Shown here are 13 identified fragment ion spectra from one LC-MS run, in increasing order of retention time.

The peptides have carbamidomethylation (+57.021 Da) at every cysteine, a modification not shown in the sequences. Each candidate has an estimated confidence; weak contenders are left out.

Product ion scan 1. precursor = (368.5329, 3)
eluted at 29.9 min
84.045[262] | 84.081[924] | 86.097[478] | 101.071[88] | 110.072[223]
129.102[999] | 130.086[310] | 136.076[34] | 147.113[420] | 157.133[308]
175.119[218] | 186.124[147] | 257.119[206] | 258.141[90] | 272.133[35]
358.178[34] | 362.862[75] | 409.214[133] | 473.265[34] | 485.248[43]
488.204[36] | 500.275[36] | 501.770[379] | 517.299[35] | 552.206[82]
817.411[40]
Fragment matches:
147.11: y1
517.30: y4
817.41: y6
409.21: y6++
473.27: y7++
501.77: y8++
358.18: b6++
129.10: y1-H2O
130.09: y1-NH3
258.14: y2-H2O
500.28: y4-NH3
362.86: p-NH3+++
186.12: GK internal
84.05: E-H2O immonium
84.08: K-NH3 immonium
86.10: L/I immonium
101.07: Q immonium
110.07: H immonium
136.08: Y immonium
Candidate peptides:
1. TGKYHQLEK (0.99)
Share of listed intensity explained: 84%
Observed mass: 1102.577 Da
Stretches of unproven order: Y4-H5, L7-E8

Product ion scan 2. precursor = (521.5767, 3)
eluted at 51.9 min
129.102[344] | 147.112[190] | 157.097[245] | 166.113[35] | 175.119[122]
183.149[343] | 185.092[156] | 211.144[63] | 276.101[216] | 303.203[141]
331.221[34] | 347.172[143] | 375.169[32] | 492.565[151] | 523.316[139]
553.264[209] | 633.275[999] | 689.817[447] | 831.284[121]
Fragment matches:
175.12: y1
331.22: y2
166.11: y2++
553.26: y9++
633.28: y10++
689.82: y11++
492.57: y12+++
185.09: b2
157.10: a2
183.15: PI-CO internal
211.14: PI internal
Candidate peptides:
1. SPICGNSICQDRR (0.90)
Share of listed intensity explained: 68%
Observed mass: 1561.708 Da
Stretches of unproven order: G5-D11

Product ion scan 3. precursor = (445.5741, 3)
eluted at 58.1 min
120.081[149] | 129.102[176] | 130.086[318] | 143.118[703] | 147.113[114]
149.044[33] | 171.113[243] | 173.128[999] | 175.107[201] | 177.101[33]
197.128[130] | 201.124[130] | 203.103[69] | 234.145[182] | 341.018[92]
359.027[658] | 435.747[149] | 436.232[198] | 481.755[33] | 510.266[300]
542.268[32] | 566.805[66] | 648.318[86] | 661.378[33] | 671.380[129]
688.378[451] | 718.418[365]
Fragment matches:
147.11: y1
671.38: y6
481.76: y9++
510.27: y10++
566.81: y11++
203.10: b2
129.10: y1-H2O
130.09: y1-NH3
175.11: a2
120.08: F immonium
Candidate peptides:
1. TTIGFGSPNKQGK (0.90)
Share of listed intensity explained: 26%
Observed mass: 1333.700 Da
Stretches of unproven order: F5-S7, P8-G12

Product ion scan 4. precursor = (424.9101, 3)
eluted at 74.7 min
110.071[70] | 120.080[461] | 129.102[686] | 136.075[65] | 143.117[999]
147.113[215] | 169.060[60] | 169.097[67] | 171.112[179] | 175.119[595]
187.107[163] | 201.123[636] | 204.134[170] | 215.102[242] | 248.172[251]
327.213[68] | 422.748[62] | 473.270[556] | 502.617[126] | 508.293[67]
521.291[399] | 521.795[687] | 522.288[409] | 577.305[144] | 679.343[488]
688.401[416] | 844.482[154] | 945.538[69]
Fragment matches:
147.11: y1
204.13: y2
688.40: y7
844.48: y9
422.75: y9++
945.54: y10
473.27: y10++
215.10: b2
129.10: y1-H2O
187.11: a2
Candidate peptides:
1. VDITGVGVKAEGK (0.99)
Share of listed intensity explained: 32%
Observed mass: 1271.708 Da
Stretches of unproven order: V1-D2, G5-V6, G7-E11

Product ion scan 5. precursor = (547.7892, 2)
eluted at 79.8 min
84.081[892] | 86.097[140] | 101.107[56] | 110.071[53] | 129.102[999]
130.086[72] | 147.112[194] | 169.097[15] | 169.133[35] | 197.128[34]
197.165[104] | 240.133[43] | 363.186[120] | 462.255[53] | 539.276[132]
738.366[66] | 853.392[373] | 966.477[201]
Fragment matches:
147.11: y1
363.19: y3
462.26: y4
738.37: y6
853.39: y7
966.48: y8
129.10: y1-H2O
130.09: y1-NH3
101.11: a1
539.28: p-NH3++
84.08: K-NH3 immonium
86.10: L/I immonium
Candidate peptides:
1. KIDFEVSEK (0.99)
Share of listed intensity explained: 92%
Observed mass: 1093.564 Da
Stretches of unproven order: F4-E5, S7-E8

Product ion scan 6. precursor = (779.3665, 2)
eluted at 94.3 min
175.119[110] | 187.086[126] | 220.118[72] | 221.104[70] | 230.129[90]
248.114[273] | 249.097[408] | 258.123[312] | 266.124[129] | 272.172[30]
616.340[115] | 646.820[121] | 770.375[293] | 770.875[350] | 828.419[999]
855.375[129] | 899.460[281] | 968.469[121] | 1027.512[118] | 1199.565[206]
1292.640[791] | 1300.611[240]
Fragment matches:
175.12: y1
616.34: y5
828.42: y7
899.46: y8
1027.51: y9
1199.57: y11
1300.61: y12
258.12: b2
230.13: a2
Candidate peptides:
1. AWTGDQAPDAEIQR (0.99)
Share of listed intensity explained: 46%
Observed mass: 1556.718 Da
Stretches of unproven order: A1-W2, G4-D5, P8-D9, A10-Q13

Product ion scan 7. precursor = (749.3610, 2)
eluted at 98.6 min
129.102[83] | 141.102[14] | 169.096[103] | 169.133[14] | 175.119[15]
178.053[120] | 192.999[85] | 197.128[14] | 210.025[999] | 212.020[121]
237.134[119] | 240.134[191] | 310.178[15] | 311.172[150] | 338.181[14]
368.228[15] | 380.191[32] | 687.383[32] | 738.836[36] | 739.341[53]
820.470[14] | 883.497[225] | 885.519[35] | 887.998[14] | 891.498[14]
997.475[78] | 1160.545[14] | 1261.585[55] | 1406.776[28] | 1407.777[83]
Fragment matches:
175.12: y1
997.48: y8
1160.55: y9
1261.59: y10
237.13: b2
338.18: b3
Candidate peptides:
1. VHTYPYFDQATR (0.90)
Share of listed intensity explained: 11%
Observed mass: 1496.707 Da
Stretches of unproven order: V1-H2, P5-T11

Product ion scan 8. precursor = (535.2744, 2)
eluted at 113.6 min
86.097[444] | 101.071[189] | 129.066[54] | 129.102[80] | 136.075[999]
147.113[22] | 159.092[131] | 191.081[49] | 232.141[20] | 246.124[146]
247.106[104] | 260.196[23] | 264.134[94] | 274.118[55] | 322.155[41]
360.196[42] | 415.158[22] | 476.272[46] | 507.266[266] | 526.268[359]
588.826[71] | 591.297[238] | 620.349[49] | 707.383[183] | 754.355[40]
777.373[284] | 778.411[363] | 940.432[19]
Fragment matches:
232.14: y2
360.20: y3
507.27: y4
620.35: y5
707.38: y6
778.41: y7
274.12: b2-H2O
101.07: a1
264.13: a2
526.27: p-H2O++
86.10: L/I immonium
136.08: Y immonium
Candidate peptides:
1. QYASLFQGR (0.99)
Share of listed intensity explained: 69%
Observed mass: 1068.534 Da
Stretches of unproven order: Q1-Y2, G8-R9

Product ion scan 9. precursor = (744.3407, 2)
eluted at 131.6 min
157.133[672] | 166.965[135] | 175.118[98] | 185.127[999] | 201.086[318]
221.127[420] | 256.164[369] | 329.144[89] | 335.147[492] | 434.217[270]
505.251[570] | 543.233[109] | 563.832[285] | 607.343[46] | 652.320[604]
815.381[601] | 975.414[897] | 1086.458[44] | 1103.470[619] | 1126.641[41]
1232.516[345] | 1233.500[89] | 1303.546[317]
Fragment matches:
175.12: y1
335.15: y2
434.22: y3
505.25: y4
652.32: y5
815.38: y6
975.41: y7
1103.47: y8
1232.52: y9
1303.55: y10
185.13: b2
256.16: b3
157.13: a2
201.09: AE internal
329.14: AEQ internal
Candidate peptides:
1. ALAEQCYFAVCR (0.99)
Share of listed intensity explained: 86%
Observed mass: 1486.667 Da
Stretches of unproven order: A1-L2

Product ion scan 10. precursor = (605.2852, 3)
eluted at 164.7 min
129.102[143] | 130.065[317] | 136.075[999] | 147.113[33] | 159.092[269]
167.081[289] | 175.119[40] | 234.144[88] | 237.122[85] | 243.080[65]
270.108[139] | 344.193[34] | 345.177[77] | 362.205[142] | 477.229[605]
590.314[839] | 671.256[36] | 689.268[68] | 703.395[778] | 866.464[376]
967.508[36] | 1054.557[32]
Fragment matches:
147.11: y1
234.14: y2
362.21: y3
477.23: y4
590.31: y5
703.40: y6
866.46: y7
967.51: y8
689.27: b6
129.10: y1-H2O
344.19: y3-H2O
345.18: y3-NH3
243.08: b2-NH3
671.26: b6-H2O
136.08: Y immonium
159.09: W immonium
Candidate peptides:
1. QMEGGWASTYLIDQSK (0.99)
Share of listed intensity explained: 84%
Observed mass: 1812.834 Da
Stretches of unproven order: Q1-W6, A7-S8

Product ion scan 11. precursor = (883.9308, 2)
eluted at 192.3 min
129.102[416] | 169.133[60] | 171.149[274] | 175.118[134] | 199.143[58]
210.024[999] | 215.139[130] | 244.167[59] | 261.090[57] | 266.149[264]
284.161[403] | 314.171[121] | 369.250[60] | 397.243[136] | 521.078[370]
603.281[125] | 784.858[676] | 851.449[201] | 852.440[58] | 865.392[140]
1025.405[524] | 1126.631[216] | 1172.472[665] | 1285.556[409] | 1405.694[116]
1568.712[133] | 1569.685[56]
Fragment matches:
175.12: y1
603.28: y6
1025.41: y9
1172.47: y10
1285.56: y11
1568.71: y14
784.86: y14++
199.14: b2
171.15: a2
266.15: VPS-H2O internal
284.16: VPS internal
397.24: PSVL internal
Candidate peptides:
1. VVPSVLFCFDGDQAGR (0.90)
Share of listed intensity explained: 55%
Observed mass: 1765.847 Da
Stretches of unproven order: P3-V5, C8-D10, G11-G15

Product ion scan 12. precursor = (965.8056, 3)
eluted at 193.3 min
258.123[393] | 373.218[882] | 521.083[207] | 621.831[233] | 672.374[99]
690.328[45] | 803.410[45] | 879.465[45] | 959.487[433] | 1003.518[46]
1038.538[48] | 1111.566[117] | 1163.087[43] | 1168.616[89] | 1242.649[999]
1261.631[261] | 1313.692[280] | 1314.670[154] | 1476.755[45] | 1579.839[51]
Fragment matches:
690.33: y5
803.41: y6
1003.52: y8
1242.65: y11
621.83: y11++
1313.69: y12
1476.76: y13
959.49: y18++
258.12: b2
Candidate peptides:
1. WAVSQSGFDPATATYAPAATVLSHYQR (0.90)
Share of listed intensity explained: 56%
Observed mass: 2894.395 Da
Stretches of unproven order: W1-A2, V3-D9, P10-T14, P17-A19, T20-V21, S23-R27

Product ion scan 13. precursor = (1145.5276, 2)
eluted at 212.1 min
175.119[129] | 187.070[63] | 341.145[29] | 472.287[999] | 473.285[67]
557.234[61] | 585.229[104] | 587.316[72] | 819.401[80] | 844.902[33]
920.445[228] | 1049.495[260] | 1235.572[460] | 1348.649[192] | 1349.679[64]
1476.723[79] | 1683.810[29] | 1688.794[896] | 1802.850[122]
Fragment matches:
175.12: y1
472.29: y4
587.32: y5
819.40: y7
920.45: y8
1049.50: y9
1235.57: y10
1348.65: y11
1476.72: y12
1688.79: y14
844.90: y14++
1802.85: y15
585.23: b6-NH3
187.07: GE internal
341.15: PDQ internal
Candidate peptides:
1. GLGEMNPDQLWETTMDPTVR (0.99)
Share of listed intensity explained: 94%
Observed mass: 2289.041 Da
Stretches of unproven order: G1-M5, P7-D8, T14-M15, P17-V19

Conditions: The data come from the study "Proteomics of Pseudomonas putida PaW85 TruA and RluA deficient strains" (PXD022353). Origin (species): Pseudomonas putida KT2440. Experimental condition: strain: PaW85 (KT2440 isogenic); material: whole cells; genotype: wild type; medium: M9 glucose + casamino acids; time: mid-log phase. The digestion used trypsin. These spectra were measured on LTQ Orbitrap XL.